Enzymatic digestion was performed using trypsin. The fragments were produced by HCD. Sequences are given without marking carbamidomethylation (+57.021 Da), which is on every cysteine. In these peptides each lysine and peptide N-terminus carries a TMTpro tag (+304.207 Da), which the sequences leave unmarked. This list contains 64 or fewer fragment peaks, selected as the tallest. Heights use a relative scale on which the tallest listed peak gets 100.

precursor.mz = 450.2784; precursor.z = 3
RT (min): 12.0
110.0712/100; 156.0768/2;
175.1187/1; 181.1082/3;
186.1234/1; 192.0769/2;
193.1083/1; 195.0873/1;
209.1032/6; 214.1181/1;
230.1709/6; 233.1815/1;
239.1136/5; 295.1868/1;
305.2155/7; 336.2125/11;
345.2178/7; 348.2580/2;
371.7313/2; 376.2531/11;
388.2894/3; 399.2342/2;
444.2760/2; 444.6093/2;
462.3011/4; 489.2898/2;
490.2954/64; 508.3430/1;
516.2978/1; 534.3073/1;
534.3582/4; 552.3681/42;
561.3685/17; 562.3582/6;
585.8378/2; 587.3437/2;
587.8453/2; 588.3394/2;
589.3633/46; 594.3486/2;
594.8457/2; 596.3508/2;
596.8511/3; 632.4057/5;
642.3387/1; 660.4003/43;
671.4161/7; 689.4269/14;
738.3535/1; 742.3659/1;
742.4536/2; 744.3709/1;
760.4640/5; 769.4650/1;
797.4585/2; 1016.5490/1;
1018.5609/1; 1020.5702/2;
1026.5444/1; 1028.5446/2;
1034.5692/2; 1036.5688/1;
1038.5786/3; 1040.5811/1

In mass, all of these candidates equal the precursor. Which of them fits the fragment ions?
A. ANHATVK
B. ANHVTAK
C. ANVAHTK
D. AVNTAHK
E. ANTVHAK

C, i.e. ANVAHTK.

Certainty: very strong
Annotation: 110.0712 is imm(H), 181.1082 is int(AH-CO), 186.1234 is int(NV-CO), 209.1032 is int(AH), 214.1181 is int(NV), 239.1136 is int(HT), 305.2155 is tag ion, 336.2125 is y3-H2O++, 345.2178 is y3++, 348.2580 is a1, 371.7313 is y4-H2O++, 376.2531 is b1, 399.2342 is b5++, 444.2760 is parent-H2O+++, 444.6093 is parent-H2O+++ isotope, 462.3011 is a2, 490.2954 is b2, 534.3582 is y2-H2O, 552.3681 is y2, 561.3685 is a3, 589.3633 is b3, 632.4057 is a4, 660.4003 is b4, 671.4161 is y3-H2O, 689.4269 is y3, 742.4536 is y4-H2O, 760.4640 is y4, 769.4650 is a5, 797.4585 is b5